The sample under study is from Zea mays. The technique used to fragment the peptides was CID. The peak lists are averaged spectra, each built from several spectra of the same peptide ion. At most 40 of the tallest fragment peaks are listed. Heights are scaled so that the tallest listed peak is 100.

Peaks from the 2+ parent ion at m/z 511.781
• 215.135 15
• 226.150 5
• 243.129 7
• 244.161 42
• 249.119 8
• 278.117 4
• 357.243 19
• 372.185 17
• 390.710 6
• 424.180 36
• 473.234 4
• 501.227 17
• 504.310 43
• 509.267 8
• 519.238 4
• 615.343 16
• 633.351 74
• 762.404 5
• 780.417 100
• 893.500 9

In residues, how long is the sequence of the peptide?
Its length is 8 residues.

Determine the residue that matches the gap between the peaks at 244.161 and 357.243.
The residue matching the gap of 113.082 is leucine or isoleucine (L/I), residue mass 113.084.

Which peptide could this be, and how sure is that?
ELFEFLPK, 99%

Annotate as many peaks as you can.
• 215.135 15 a2
• 226.150 5 y2-H2O
• 243.129 7 b2
• 244.161 42 y2
• 249.119 8 none
• 278.117 4 none
• 357.243 19 y3
• 372.185 17 b3-H2O
• 390.710 6 y6++
• 424.180 36 int. FEF
• 473.234 4 none
• 501.227 17 b4-H2O
• 504.310 43 y4
• 509.267 8 none
• 519.238 4 b4
• 615.343 16 y5-H2O
• 633.351 74 y5
• 762.404 5 y6-H2O
• 780.417 100 y6
• 893.500 9 y7

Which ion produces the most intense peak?
m/z 780.417 is due to y6, that is, the last 6 residues (FEFLPK), charge 1+.

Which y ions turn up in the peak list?
y2, y3, y4, y5, y6 and y7.